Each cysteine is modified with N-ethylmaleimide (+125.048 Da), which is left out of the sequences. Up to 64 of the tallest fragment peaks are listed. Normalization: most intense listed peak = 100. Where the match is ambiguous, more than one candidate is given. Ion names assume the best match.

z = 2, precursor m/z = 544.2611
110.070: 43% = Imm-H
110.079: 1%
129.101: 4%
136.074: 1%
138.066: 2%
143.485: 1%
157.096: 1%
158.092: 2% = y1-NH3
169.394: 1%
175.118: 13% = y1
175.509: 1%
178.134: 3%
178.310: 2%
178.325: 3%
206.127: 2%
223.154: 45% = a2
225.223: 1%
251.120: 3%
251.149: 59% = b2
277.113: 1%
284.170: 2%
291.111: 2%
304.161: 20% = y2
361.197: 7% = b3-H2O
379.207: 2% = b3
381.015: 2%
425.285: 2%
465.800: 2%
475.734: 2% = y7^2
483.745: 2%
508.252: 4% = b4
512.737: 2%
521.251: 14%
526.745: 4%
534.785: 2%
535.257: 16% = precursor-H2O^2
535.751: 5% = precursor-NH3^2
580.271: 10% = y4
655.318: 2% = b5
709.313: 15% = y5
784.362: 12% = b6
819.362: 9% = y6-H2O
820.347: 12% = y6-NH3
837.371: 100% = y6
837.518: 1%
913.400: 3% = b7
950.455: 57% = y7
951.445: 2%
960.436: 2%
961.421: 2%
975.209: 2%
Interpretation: HLQEFEER
Match confidence: 99%
Modified residues: none; Formula: C47H70N14O16; Error: -1.6 ppm; Share of listed intensity explained: 86%; Source protein: [RNA-polymerase]-subunit kinase (FGENESH: predicted gene_2.54, A0A0K3C5P9); Location: 394-401; Organism: Rhodotorula toruloides; Order not shown by the fragments: none

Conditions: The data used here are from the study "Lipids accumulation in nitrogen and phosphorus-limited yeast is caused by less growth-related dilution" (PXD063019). The study's record names Yarrowia lipolytica and Rhodotorula toruloides. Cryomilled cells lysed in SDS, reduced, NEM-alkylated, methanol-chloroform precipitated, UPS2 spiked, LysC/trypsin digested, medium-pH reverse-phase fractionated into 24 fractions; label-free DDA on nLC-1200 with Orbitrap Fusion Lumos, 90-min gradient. Experimental condition: strain: IFO0880; material: cells; method: label-free data-dependent acquisition, Orbitrap Fusion Lumos. The peptides come from proteins digested with trypsin. Fragmented by HCD.